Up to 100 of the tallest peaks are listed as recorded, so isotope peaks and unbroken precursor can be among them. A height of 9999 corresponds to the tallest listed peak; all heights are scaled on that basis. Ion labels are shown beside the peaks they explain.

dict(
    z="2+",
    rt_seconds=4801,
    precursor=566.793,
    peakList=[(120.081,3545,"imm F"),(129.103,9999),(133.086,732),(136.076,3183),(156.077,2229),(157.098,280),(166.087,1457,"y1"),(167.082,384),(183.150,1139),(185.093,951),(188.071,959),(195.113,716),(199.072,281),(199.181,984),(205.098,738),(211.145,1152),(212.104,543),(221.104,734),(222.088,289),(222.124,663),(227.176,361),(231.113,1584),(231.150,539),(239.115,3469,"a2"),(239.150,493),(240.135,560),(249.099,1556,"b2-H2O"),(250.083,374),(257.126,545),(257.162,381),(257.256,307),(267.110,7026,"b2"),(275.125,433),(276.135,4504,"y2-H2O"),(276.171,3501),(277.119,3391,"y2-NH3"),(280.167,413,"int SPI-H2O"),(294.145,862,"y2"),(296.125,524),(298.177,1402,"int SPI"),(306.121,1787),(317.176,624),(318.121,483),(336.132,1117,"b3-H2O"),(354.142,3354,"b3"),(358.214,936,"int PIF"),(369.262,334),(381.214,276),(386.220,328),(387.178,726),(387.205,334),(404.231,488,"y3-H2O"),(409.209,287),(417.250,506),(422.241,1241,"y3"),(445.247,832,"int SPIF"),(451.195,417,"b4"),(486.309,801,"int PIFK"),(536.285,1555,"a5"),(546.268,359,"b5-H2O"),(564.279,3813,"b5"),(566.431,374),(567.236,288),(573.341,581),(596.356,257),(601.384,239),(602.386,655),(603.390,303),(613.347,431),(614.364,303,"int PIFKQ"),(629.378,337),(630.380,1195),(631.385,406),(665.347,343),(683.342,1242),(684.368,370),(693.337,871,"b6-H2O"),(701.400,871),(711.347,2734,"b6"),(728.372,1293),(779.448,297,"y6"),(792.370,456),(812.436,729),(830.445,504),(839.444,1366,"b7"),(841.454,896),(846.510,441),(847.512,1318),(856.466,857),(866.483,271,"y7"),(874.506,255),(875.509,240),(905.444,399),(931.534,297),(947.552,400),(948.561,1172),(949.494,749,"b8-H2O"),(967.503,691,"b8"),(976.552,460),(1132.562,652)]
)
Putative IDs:
1. HESPIFKQF - confident
Elemental formula: C54H77N13O14; Calculated mass: 1131.5713 Da; Intensity explained: 46%; Bond coverage: 7 of 8; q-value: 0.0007; Order not shown by the fragments: H1-E2

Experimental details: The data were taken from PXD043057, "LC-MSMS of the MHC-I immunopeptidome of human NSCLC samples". Derived from Homo sapiens. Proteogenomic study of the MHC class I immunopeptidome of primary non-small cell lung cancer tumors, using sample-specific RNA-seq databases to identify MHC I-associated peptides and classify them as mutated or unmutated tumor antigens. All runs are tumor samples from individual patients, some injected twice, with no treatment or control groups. Sample conditions: material: lung tumor tissue; clinical group: non-small cell lung carcinoma; extract: MHC class I immunoprecipitation (W6/32), eluted peptides. No protease digestion was performed before the peptides were measured. MS instrument: orbitrap.